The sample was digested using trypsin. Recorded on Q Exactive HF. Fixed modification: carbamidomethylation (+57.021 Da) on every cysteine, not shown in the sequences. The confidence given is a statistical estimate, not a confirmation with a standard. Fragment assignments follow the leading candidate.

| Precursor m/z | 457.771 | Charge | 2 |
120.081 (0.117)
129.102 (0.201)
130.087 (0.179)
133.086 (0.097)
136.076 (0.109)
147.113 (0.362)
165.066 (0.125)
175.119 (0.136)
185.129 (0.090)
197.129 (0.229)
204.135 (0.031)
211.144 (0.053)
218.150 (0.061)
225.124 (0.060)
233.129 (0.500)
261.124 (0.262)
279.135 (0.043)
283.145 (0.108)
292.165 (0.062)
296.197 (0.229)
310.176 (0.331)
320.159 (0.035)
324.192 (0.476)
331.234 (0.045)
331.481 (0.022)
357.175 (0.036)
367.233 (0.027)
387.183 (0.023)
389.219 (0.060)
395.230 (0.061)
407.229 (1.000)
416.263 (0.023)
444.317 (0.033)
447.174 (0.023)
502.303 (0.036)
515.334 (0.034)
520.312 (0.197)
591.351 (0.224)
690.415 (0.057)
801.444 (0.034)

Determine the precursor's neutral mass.
The m/z less the proton mass (1.00728), all multiplied by 2, is 913.527 Da.

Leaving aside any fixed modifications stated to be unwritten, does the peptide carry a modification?
Yes, the following: cyclisation to pyroglutamate on the N-terminus.

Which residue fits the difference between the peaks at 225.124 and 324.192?
They sit 99.068 apart, and that matches valine (V) (residue mass 99.068).

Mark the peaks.
147.113: y1
310.176: y2
407.229: y3
520.312: y4
591.351: y5
690.415: y6
225.124: b2
324.192: b3
395.230: b4
129.102: y1-H2O
130.087: y1-NH3
292.165: y2-H2O
389.219: y3-H2O
502.303: y4-H2O
197.129: a2
296.197: a3
367.233: a4
185.129: int. AL
211.144: int. LP
233.129: int. PY-CO
261.124: int. PY
136.076: imm(Y)

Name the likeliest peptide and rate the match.
  [Gln->pyro-Glu]-QLVALPYK 99%

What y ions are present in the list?
y1, y2, y3, y4, y5 and y6.

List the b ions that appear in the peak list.
b2, b3 and b4.

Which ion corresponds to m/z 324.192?
The ion b3 gives the peak at m/z 324.192; it corresponds to the first 3 residues (QLV), charge 1+.

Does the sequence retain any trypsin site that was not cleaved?
None present.